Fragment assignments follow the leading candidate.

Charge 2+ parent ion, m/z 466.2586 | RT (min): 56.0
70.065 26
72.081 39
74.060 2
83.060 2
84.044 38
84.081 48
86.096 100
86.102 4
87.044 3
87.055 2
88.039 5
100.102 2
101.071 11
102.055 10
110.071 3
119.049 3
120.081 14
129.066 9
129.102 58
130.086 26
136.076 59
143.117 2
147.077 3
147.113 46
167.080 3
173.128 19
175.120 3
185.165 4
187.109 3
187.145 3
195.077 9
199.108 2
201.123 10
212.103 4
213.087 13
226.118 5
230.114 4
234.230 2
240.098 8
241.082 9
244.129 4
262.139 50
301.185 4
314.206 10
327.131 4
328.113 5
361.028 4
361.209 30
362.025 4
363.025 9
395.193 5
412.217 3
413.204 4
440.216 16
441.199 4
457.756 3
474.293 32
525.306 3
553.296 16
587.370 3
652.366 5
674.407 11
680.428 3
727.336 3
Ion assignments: 147.113 y1, 262.139 y2, 361.209 y3, 474.293 y4, 587.370 y5, 674.407 y6, 129.102 y1-H2O, 130.086 y1-NH3, 244.129 y2-H2O, 240.098 b2-H2O, 241.082 b2-NH3, 327.131 b3-H2O, 328.113 b3-NH3, 440.216 b4-H2O, 441.199 b4-NH3, 553.296 b5-H2O, 652.366 b6-H2O, 101.071 a1, 230.114 a2, 173.128 internal SL-CO, 201.123 internal SL, 314.206 internal SLL, 72.081 imm(V), 84.044 imm(E-H2O), 84.081 imm(K-NH3), 86.096 imm(L/I), 88.039 imm(D), 102.055 imm(E)
Proposed sequence: QESLLVDK (near certain)
Modifications: none | Chemical formula: C40H70N10O15 | Monoisotopic mass: 930.5022 Da | Precursor mass error: +0.5 ppm | Share of listed intensity explained: 73% | Bonds covered: 6 of 7 | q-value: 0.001 | Neutral mass: 930.503 Da | Order not shown by the fragments: Q1-E2

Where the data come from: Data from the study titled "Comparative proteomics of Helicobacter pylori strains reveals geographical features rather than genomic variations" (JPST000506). Experimental condition: organism: Helicobacter pylori. Proteolysis: trypsin.